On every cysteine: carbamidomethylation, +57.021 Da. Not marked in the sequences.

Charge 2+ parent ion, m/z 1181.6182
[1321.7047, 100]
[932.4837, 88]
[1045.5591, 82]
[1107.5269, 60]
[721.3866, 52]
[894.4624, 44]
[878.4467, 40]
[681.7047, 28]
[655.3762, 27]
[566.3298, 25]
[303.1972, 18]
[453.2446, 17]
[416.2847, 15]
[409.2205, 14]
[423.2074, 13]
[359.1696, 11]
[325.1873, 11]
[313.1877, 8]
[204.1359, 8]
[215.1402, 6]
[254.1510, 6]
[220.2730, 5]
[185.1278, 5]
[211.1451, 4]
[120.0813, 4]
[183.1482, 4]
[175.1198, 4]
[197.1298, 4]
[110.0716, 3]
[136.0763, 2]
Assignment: ALQASLAADAELTADTVSM(+15.99)AIVGK 90%
Modified residues: oxidation on M19 | Elemental formula: C100H172N26O37S | Monoisotopic mass: 2361.2097 Da | Explained intensity: 46% | Bonds covered: 8 of 23 | Protein: Proteasome subunit alpha type 1, putative (BN1205_028775, A0A125YIQ4) | Species: Toxoplasma gondii | Observed mass: 2361.222 Da
Interpreted peaks: 185.1278 = b_2, 197.1298 = LT-H2O internal, 204.1359 = y_2, 215.1402 = LT internal, 303.1972 = y_3, 313.1877 = b_3, 416.2847 = y_4, 453.2446 = b_5-H2O, 566.3298 = b_6-H2O, 655.3762 = b_7, 721.3866 = y_7, 894.4624 = b_10-H2O, 1321.7047 = y_13

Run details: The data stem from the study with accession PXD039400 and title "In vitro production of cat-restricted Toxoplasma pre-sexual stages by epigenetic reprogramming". Organisms in this study: Homo sapiens and Toxoplasma gondii RH. The proteins had been digested by trypsin. The instrument was Q Exactive HF.